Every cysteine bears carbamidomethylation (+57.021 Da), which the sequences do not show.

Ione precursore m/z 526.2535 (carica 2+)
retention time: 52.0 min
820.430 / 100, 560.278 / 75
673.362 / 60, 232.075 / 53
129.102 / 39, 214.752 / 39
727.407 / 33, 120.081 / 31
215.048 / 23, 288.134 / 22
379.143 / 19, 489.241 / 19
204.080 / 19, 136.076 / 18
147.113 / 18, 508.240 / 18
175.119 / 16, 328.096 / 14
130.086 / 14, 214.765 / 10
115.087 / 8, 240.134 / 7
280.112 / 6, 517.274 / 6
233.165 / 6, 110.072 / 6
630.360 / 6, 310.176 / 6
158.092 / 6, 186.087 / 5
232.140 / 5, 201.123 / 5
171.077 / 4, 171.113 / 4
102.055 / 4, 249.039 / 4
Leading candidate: ACFIAQEGR
Match probability: 0.99
Also possible: none
Elemental formula: C44H70N14O14S; Monoisotopic mass: 1050.4917 Da; Share of listed intensity explained: 56%; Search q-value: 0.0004; Observed mass: 1050.492 Da; Residues the ladder does not order: A1-C2, Q6-E7
Assigned peaks:
102.055 → imm(E)
120.081 → imm(F)
158.092 → y(1)-NH3
175.119 → y(1)
204.080 → a(2)
232.075 → b(2)
232.140 → y(2)
379.143 → b(3)
489.241 → y(4)
560.278 → y(5)
673.362 → y(6)
820.430 → y(7)

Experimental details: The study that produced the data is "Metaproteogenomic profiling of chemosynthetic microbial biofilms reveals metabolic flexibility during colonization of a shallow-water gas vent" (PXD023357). Enzymatic digestion was performed using trypsin.